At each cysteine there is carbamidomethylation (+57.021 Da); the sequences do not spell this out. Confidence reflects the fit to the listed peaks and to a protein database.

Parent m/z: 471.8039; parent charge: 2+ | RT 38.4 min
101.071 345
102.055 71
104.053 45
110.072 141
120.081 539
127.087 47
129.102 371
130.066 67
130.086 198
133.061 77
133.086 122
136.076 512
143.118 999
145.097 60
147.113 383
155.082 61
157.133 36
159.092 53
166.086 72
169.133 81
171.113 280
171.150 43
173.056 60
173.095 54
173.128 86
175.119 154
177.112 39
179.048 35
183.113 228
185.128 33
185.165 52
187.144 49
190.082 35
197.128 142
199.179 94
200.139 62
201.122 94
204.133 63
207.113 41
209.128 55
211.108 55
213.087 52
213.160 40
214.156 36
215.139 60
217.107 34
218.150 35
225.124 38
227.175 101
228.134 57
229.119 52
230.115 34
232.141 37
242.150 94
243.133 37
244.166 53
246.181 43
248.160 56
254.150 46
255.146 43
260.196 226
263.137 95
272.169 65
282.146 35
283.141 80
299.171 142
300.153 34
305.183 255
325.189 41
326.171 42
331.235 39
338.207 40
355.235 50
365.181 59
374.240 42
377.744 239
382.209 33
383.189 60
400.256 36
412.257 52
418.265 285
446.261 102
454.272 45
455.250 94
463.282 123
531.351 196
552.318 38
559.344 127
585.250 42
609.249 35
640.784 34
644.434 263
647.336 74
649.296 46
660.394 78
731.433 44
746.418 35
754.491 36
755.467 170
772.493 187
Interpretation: GLQLILGTK
P(correct): 0.99
Close rivals: none
Mods: none; Explained intensity: 43%; Order taken from the database: G1-L2
Explained peaks: 143.118 -> a2; 147.113 -> y1; 129.102 -> y1-H2O; 101.071 -> immonium Q; 418.265 -> y4; 171.113 -> b2; 644.434 -> y6; 305.183 -> y3; 377.744 -> y7-H2O 2+; 130.086 -> y1-NH3; 531.351 -> y5; 772.493 -> y7; 755.467 -> y7-NH3; 299.171 -> b3; 201.122 -> y4-NH3 2+; 248.160 -> y2; 412.257 -> b4; 355.235 -> int LQL; 400.256 -> y4-H2O; 282.146 -> b3-NH3

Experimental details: Sample: Arabidopsis thaliana. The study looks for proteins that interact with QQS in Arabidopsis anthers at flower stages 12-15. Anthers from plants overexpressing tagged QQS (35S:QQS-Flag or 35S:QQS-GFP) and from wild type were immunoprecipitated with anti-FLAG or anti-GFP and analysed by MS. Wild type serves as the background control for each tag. Sample details: material: anthers; time: flower stage 12-15; genotype: QQS overexpression (35S:QQS-GFP); extract: anti-GFP immunoprecipitation. Digestion: trypsin. MS instrument: LTQ | fragmentation: HCD.